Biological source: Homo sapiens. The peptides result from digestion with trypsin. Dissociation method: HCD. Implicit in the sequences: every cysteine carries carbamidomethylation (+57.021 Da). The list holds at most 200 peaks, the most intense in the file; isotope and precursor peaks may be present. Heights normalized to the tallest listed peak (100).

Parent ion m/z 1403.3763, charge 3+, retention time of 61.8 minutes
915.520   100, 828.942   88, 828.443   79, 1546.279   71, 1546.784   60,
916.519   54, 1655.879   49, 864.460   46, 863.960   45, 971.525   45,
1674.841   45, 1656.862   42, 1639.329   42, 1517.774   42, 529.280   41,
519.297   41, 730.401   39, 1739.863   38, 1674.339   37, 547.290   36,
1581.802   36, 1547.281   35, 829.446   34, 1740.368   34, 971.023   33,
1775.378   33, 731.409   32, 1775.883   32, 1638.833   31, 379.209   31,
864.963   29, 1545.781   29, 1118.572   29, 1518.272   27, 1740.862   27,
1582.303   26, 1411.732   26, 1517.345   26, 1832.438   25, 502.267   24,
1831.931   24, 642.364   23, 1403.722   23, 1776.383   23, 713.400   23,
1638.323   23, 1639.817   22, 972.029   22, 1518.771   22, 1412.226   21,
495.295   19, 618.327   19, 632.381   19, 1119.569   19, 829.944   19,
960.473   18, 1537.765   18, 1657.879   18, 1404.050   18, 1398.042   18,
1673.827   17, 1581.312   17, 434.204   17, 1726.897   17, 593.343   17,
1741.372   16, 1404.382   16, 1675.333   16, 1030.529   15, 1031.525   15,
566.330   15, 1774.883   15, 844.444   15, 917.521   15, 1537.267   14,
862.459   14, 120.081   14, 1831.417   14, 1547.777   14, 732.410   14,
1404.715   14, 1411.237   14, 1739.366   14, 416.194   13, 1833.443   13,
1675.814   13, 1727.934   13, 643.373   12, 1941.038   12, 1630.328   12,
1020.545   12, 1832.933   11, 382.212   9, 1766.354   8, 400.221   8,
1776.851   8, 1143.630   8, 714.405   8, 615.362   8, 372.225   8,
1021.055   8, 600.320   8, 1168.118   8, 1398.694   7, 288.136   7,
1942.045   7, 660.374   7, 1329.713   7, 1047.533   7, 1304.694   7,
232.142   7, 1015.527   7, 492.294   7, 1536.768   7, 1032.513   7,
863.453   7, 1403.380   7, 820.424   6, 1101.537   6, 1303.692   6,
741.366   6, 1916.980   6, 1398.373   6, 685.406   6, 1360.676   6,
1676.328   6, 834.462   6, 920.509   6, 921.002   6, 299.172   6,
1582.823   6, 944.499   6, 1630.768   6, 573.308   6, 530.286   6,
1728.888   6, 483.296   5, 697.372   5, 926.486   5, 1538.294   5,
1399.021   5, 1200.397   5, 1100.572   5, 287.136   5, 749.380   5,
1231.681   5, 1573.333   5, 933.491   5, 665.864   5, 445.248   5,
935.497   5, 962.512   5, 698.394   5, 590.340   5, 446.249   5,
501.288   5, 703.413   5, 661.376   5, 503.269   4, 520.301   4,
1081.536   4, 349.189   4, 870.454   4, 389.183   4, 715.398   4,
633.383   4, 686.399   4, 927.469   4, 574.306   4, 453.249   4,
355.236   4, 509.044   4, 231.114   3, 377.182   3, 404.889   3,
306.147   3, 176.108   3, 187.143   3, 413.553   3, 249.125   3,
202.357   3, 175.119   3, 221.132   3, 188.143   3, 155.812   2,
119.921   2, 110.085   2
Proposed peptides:
#1 FTGAGILAMANAGPDTNGSQFFVTLAPTQWLDGKHTIFGR (confident, 99%)
Mods: none; Formula: C191H287N51O55S; Calculated monoisotopic mass: 4207.0949 Da; Error: +2.9 ppm; Share of listed intensity explained: 76%; From protein: Peptidyl-prolyl cis-trans isomerase-like 1 (PPIL1, Q9Y3C6); Protein positions: 92-131; Species: Homo sapiens; Residues the ladder does not order: F1-T2, G13-D15, T16-N17, G18-F22, P27-Q29, L31-D32, G33-K34
Peak annotations: 915.520 y8, 828.942 y14^2+ 13C, 828.443 y14^2+, 1546.279 y28^2+ 13C, 1546.784 y28^2+ 13C2, 916.519 y8 13C, 1655.879 y14, 864.460 y15^2+ 13C, 863.960 y15^2+, 971.525 y17^2+ 13C, 1674.841 y31^2+ 13C2, 1639.329 y30^2+ 13C2, 529.280 b6-18, 519.297 a6, 730.401 y6, 1739.863 b34^2+, 1674.339 y31^2+ 13C, 547.290 b6, 1581.802 y29^2+ 13C, 1547.281 y28^2+ 13C3, 829.446 y14^2+ 13C2, 1740.368 b34^2+ 13C, 971.023 y17^2+, 1775.378 y33^2+ 13C, 731.409 y6 13C, 1775.883 y33^2+ 13C2, 1638.833 y30^2+ 13C, 379.209 y3, 864.963 y15^2+ 13C2, 1545.781 y28^2+, 1118.572 b12, 1740.862 b34^2+ 13C2, 1582.303 y29^2+ 13C2, 1411.732 y25^2+ 13C, 1832.438 y34^2+ 13C2, 1831.931 y34^2+ 13C, 642.364 b7-18, 1403.722 p^3+ 13C, 1776.383 y33^2+ 13C3, 713.400 b8-18, 1638.323 y30^2+, 1639.817 y30^2+ 13C3, 972.029 y17^2+ 13C2, 1412.226 y25^2+ 13C2, 632.381 a7, 1119.569 b12 13C, 829.944 y14^2+ 13C3, 1537.765 y28-17^2+ 13C, 1404.050 p^3+ 13C2, 1673.827 y31^2+, 1581.312 y29^2+, 434.204 b5, 1726.897 y15, 593.343 y5, 1741.372 b34^2+ 13C3, 1404.382 p^3+ 13C3, 1675.333 y31^2+ 13C3, 1774.883 y33^2+, 844.444 b9-18, 917.521 y8 13C2, 1537.267 y28-17^2+, 862.459 b9, 120.081 Imm-F, 1831.417 y34^2+, 732.410 y6 13C2, 1411.237 y25^2+, 1739.366 y32^2+, 416.194 b5-18, 643.373 b7-18 13C, 1941.038 y17, 1020.545 y18^2+, 1832.933 y34^2+ 13C3, 1766.354 y33-17^2+, 1143.630 y10, 714.405 b8-18 13C, 1021.055 y18^2+ 13C, 288.136 b3-18, 1942.045 y17 13C, 660.374 b7, 1329.713 y11, 1047.533 b11, 232.142 y2, 492.294 y4, 1536.768 y28-18^2+, 1403.380 p^3+, 1101.537 b12-17, 1303.692 y23^2+, 834.462 a9, 920.509 y16^2+, 921.002 y16^2+ 13C, 299.172 internal GAGI, 530.286 b6-18 13C, 1100.572 b12-18, 287.136 internal TGAG, 933.491 b10, 962.512 y17-17^2+, 661.376 b7 13C, 520.301 a6 13C, 349.189 a4, 633.383 a7 13C, 355.236 internal AGIL, 231.114 b2-18, 377.182 b4, 306.147 b3, 249.125 b2, 175.119 y1, 221.132 a2